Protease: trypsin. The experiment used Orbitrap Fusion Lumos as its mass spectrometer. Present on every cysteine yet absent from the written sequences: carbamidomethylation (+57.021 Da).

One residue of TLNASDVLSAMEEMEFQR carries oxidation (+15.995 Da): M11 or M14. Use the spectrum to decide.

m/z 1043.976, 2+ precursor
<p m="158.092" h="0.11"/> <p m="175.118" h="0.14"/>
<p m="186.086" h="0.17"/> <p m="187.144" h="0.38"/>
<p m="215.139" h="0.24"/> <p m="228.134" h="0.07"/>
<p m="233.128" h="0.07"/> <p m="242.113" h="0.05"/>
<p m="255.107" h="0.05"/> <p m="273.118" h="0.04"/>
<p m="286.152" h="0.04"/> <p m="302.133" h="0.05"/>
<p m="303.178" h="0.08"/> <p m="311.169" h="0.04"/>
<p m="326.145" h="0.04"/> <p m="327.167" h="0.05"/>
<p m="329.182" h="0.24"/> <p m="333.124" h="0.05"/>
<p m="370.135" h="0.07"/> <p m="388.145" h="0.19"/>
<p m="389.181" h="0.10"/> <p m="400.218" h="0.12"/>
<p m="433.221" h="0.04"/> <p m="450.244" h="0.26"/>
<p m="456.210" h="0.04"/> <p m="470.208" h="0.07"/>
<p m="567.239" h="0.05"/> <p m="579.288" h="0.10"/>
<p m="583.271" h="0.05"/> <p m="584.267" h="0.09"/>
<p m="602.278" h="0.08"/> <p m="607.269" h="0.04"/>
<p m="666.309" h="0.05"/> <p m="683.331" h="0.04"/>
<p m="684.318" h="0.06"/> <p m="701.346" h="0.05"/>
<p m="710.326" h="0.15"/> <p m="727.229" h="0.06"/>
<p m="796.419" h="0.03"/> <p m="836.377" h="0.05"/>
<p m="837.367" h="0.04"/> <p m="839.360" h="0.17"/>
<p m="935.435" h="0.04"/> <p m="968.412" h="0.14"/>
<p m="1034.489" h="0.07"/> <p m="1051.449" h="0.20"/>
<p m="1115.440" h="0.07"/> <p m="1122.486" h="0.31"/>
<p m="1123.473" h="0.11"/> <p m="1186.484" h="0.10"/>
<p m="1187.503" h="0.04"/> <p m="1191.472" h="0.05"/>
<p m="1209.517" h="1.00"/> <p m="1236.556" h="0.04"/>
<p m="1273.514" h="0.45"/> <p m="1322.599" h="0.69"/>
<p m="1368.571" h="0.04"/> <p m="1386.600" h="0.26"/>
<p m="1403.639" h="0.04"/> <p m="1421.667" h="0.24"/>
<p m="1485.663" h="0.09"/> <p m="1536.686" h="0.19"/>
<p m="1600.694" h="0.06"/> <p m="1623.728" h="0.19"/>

ion(s): y5 at 710.326, y6 at 839.360 and y7 at 968.412 | fits: M11 | does not fit: M14. The position is M11, as in TLNASDVLSAM(ox)EEMEFQR.

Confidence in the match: 0.99
Peak identities:
175.118,y1
303.178,y2
450.244,y3
579.288,y4
710.326,y5
839.360,y6
968.412,y7
1115.440,y8
1186.484,y9
1273.514,y10
1386.600,y11
1485.663,y12
1600.694,y13
215.139,b2
329.182,b3
400.218,b4
602.278,b6
701.346,b7
158.092,y1-NH3
286.152,y2-NH3
433.221,y3-NH3
1051.449,y8-CH4SO
1122.486,y9-CH4SO
1209.517,y10-CH4SO
1322.599,y11-CH4SO
1421.667,y12-CH4SO
1536.686,y13-CH4SO
1623.728,y14-CH4SO
311.169,b3-H2O
584.267,b6-H2O
683.331,b7-H2O
684.318,b7-NH3
796.419,b8-H2O
187.144,a2
186.086,int. NA
228.134,int. LN
255.107,int. NAS-H2O
273.118,int. NAS
302.133,int. SDV
388.145,int. NASD